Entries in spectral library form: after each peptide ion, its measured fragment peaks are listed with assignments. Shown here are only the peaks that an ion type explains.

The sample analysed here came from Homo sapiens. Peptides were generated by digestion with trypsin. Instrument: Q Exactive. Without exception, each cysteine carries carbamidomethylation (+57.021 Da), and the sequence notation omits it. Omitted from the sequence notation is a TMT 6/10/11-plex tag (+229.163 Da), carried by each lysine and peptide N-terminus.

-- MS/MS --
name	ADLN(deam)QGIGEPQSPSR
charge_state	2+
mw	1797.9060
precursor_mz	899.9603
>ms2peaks
416.23 9999 (b2)
644.34 7839 (b4)
230.17 7516 (intact tag)
671.35 6744 (y6)
1155.57 5328 (y11)
342.18 2471 (y3-NH3)
175.12 2453 (y1)
529.32 2182 (b3)
1138.55 2129 (y11-NH3)
273.21 2004 (a1)
301.21 1951 (b1)
313.15 1896 (int. PQS)
1128.57 1428 (b9)
1270.60 1417 (y12)
654.32 1383 (y6-NH3)
829.43 1380 (b6)
1137.56 1260 (y11-H2O)
772.40 1198 (b5)
359.20 1186 (y3)
226.12 1106 (int. PQ)
1027.52 1098 (y10)
446.24 1076 (y4)
1383.69 1067 (y13)
158.09 977 (y1-NH3)
187.07 822 (int. GE)
429.21 818 (y8++)
185.09 761 (int. SP)
1100.58 754 (a9)
299.17 752 (int. QGI)
501.32 702 (a3)
942.51 694 (b7)
999.53 691 (b8)
914.51 684 (a7)
857.41 654 (y8)
157.10 562 (int. SP-CO)
295.14 435 (int. PQS-H2O)
800.39 418 (y7)
653.34 407 (y6-H2O)
244.09 402 (int. N(deam)Q)
Match confidence: 99%